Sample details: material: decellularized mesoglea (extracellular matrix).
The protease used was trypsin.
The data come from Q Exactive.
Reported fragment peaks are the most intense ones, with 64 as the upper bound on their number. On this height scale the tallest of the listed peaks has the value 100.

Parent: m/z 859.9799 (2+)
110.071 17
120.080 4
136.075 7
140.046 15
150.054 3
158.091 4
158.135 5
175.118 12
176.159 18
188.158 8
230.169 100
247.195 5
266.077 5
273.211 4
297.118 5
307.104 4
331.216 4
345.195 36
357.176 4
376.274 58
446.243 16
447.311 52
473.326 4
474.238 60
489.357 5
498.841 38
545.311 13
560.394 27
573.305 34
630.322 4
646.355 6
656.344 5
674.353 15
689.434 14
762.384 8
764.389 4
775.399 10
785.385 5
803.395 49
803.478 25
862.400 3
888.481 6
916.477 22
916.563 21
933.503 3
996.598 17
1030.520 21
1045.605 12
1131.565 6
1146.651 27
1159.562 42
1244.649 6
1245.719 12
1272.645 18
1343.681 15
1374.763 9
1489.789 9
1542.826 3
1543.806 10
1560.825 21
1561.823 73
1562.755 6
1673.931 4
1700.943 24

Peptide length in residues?
Residues: 11.

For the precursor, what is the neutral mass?
1717.945 Da, i.e. (m/z − 1.00728) × 2.

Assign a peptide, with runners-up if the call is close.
{"[TMT6plex]-DEVTELNEIAK[TMT6plex]": "high"}

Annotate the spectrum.
- 230.169: tag ion
- 345.195: b1
- 357.176: int ELN
- 376.274: y1
- 446.243: a2
- 447.311: y2
- 474.238: b2
- 545.311: a3
- 560.394: y3
- 573.305: b3
- 646.355: a4
- 656.344: b4-H2O
- 674.353: b4
- 689.434: y4
- 775.399: a5
- 785.385: b5-H2O
- 803.395: b5
- 803.478: y5
- 888.481: a6
- 916.477: b6
- 916.563: y6
- 1030.520: b7
- 1045.605: y7
- 1131.565: a8
- 1146.651: y8
- 1159.562: b8
- 1244.649: a9
- 1245.719: y9
- 1272.645: b9
- 1343.681: b10
- 1374.763: y10